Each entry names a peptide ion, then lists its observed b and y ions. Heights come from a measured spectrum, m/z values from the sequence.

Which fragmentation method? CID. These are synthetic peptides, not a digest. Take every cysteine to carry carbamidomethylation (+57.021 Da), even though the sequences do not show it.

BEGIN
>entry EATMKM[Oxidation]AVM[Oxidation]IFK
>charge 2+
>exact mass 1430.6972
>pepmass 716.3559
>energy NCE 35
|Mass|rel. int.|Annotation|
|:-:|:-:|:-:|
|294.1812|27|y2|
|302.1347|8|b3|
|407.2653|12|y3|
|500.2719|12|y8++|
|513.2269|19|b9++|
|554.3007|27|y4|
|561.2701|8|b5|
|565.7922|27|y9++|
|569.7689|19|b10++|
|616.3160|62|y10++|
|643.3031|85|b11++|
|651.8345|38|y11++|
|653.3691|100|y5|
|724.4062|23|y6|
|779.3427|8|b7|
|871.4416|27|y7|
|878.4110|15|b8|
|999.5366|15|y8|
|1025.4464|8|b9|
|1130.5770|12|y9|
|1138.5305|19|b10|
|1285.5989|15|b11|
|1302.6619|15|y11|
END

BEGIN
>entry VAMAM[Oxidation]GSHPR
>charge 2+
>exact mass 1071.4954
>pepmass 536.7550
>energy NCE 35
|Mass|rel. int.|Annotation|
|:-:|:-:|:-:|
|171.1128|5|b2|
|175.1190|9|y1|
|272.1717|69|y2|
|277.1457|1|y5++|
|302.1533|12|b3|
|350.6634|8|y6++|
|373.1904|5|b4|
|386.1819|17|y7++|
|409.2306|22|y3|
|449.6991|13|b9++|
|451.7022|100|y8++|
|487.2208|46|y9++|
|496.2627|18|y4|
|520.2258|15|b5|
|553.2841|41|y5|
|577.2473|5|b6|
|664.2793|4|b7|
|700.3195|40|y6|
|771.3566|39|y7|
|801.3382|65|b8|
|898.3910|4|b9|
|902.3971|23|y8|
|973.4342|2|y9|
END

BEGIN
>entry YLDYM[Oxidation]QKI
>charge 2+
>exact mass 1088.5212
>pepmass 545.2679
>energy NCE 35
|Mass|rel. int.|Annotation|
|:-:|:-:|:-:|
|260.1969|4|y2|
|277.1547|27|b2|
|388.2554|2|y3|
|392.1816|12|b3|
|407.1942|2|y6++|
|463.7362|2|y7++|
|479.7206|21|b7++|
|535.2908|15|y4|
|555.2449|2|b4|
|698.3542|14|y5|
|702.2803|4|b5|
|813.3811|100|y6|
|830.3389|9|b6|
|926.4652|4|y7|
|958.4339|7|b7|
END

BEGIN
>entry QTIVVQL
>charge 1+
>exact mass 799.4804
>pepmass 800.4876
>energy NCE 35
|Mass|rel. int.|Annotation|
|:-:|:-:|:-:|
|230.1135|2|b2|
|260.1605|8|y2|
|343.1976|11|b3|
|359.2289|14|y3|
|442.2660|51|b4|
|458.2973|18|y4|
|541.3344|70|b5|
|571.3813|15|y5|
|669.3930|100|b6|
|672.4291|2|y6|
END

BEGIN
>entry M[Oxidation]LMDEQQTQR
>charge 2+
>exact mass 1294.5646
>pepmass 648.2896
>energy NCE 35
|Mass|rel. int.|Annotation|
|:-:|:-:|:-:|
|261.1267|23|b2|
|303.1775|17|y2|
|392.1672|37|b3|
|404.2252|52|y3|
|452.7096|2|y7++|
|507.1942|27|b4|
|518.2299|13|y8++|
|532.2838|36|y4|
|574.7719|5|y9++|
|636.2368|21|b5|
|660.3423|37|y5|
|764.2953|14|b6|
|789.3849|38|y6|
|892.3539|19|b7|
|904.4119|100|y7|
|993.4016|10|b8|
|1035.4524|90|y8|
|1121.4602|18|b9|
END

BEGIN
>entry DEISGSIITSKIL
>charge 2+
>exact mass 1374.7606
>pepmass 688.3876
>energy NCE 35
|Mass|rel. int.|Annotation|
|:-:|:-:|:-:|
|245.0768|12|b2|
|358.1609|7|b3|
|373.2809|3|y3|
|445.1929|4|b4|
|460.3130|5|y4|
|502.2144|2|b5|
|561.3607|14|y5|
|566.2982|67|b11++|
|589.2464|7|b6|
|622.8403|100|b12++|
|630.8741|3|y12++|
|674.4447|12|y6|
|702.3304|11|b7|
|787.5287|5|y7|
|815.4146|25|b8|
|874.5608|3|y8|
|916.4622|8|b9|
|931.5823|5|y9|
|1003.4942|9|b10|
|1018.6143|10|y10|
|1131.5892|71|b11|
|1244.6732|10|b12|
END

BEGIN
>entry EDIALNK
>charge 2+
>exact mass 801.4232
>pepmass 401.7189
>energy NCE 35
|Mass|rel. int.|Annotation|
|:-:|:-:|:-:|
|147.1128|2|y1|
|245.0768|4|b2|
|261.1557|100|y2|
|279.6841|7|y5++|
|374.2398|61|y3|
|445.2769|64|y4|
|558.3610|7|y5|
END

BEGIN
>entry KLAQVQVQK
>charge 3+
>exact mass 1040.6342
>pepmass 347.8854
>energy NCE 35
|Mass|rel. int.|Annotation|
|:-:|:-:|:-:|
|147.1128|29|y1|
|157.1153|3|b3++|
|187.6235|4|y3++|
|221.1446|20|b4++|
|242.1863|17|b2|
|251.6528|20|y4++|
|270.6788|41|b5++|
|275.1714|13|y2|
|301.1870|19|y5++|
|313.2234|16|b3|
|334.7081|100|b6++|
|365.2163|3|y6++|
|374.2398|93|y3|
|384.2423|16|b7++|
|400.7349|24|y7++|
|441.2820|80|b4|
|448.2716|72|b8++|
|457.2769|41|y8++|
|502.2984|71|y4|
|540.3504|27|b5|
|601.3668|9|y5|
|668.4090|8|b6|
|767.4774|3|b7|
END

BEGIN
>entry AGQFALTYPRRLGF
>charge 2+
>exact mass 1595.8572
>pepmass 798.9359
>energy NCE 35
|Mass|rel. int.|Annotation|
|:-:|:-:|:-:|
|257.1244|7|b3|
|404.1928|13|b4|
|454.7587|7|y7++|
|475.2299|20|b5|
|492.2929|30|y4|
|505.2825|10|y8++|
|553.2931|7|b10++|
|561.8246|10|y9++|
|588.3140|13|b6|
|597.3431|23|y10++|
|631.3436|33|b11++|
|648.3940|20|y5|
|670.8773|20|y11++|
|687.8857|10|b12++|
|689.3617|10|b7|
|716.3964|97|b13++|
|734.9066|20|y12++|
|745.4468|40|y6|
|763.4174|27|y13++|
|852.4250|7|b8|
|908.5101|17|y7|
|949.4778|13|b9|
|1009.5578|17|y8|
|1105.5789|100|b10|
|1122.6418|13|y9|
|1193.6790|10|y10|
END

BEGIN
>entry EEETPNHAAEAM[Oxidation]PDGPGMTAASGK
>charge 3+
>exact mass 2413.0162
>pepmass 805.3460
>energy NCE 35
|Mass|rel. int.|Annotation|
|:-:|:-:|:-:|
|259.0925|2|b2|
|291.1663|4|y3|
|361.6787|1|y8++|
|362.2034|4|y4|
|388.1351|1|b3|
|410.2051|10|y9++|
|419.1723|3|b7++|
|433.2405|3|y5|
|438.7158|4|y10++|
|489.1827|3|b4|
|490.2094|3|b9++|
|496.2293|4|y11++|
|534.2882|11|y6|
|544.7557|47|y12++|
|554.7307|14|b10++|
|586.2355|6|b5|
|590.2493|13|b11++|
|618.2734|23|y13++|
|653.7919|17|y14++|
|663.7670|77|b12++|
|665.3287|11|y7|
|700.2784|2|b6|
|712.2933|4|b13++|
|718.3132|14|y15++|
|722.3502|17|y8|
|753.8318|6|y16++|
|769.8068|33|b14++|
|789.3503|34|y17++|
|798.3176|3|b15++|
|819.4029|17|y9|
|837.3373|2|b7|
|846.8439|6|b16++|
|857.8798|6|y18++|
|875.3547|4|b17++|
|876.4244|22|y10|
|908.3745|3|b8|
|914.9012|2|y19++|
|940.8749|12|b18++|
|963.4277|21|y20++|
|979.4116|6|b9|
|991.4513|8|y11|
|1013.9515|10|y21++|
|1026.9174|2|b20++|
|1062.4359|9|b21++|
|1078.4728|7|y22++|
|1088.5040|100|y12|
|1108.4541|13|b10|
|1134.4626|3|b23++|
|1179.4912|7|b11|
|1235.5394|2|y13|
|1326.5266|13|b12|
|1435.6191|1|y15|
|1595.6278|2|b15|
END

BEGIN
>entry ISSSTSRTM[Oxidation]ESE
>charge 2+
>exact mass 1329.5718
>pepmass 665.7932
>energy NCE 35
|Mass|rel. int.|Annotation|
|:-:|:-:|:-:|
|201.1234|10|b2|
|235.0925|27|y2|
|288.1554|8|b3|
|364.1351|8|y3|
|375.1874|10|b4|
|476.2351|5|b5|
|478.7031|2|y8++|
|484.2293|8|b9++|
|511.1704|12|y4|
|522.2191|8|y9++|
|548.7506|30|b10++|
|565.7352|92|y10++|
|592.2666|55|b11++|
|609.2512|55|y11++|
|612.2181|62|y5|
|719.3682|38|b7|
|768.3193|35|y6|
|820.4159|30|b8|
|855.3513|100|y7|
|956.3989|73|y8|
|967.4513|62|b9|
|1043.4310|50|y9|
|1096.4939|85|b10|
|1130.4630|88|y10|
|1217.4950|27|y11|
END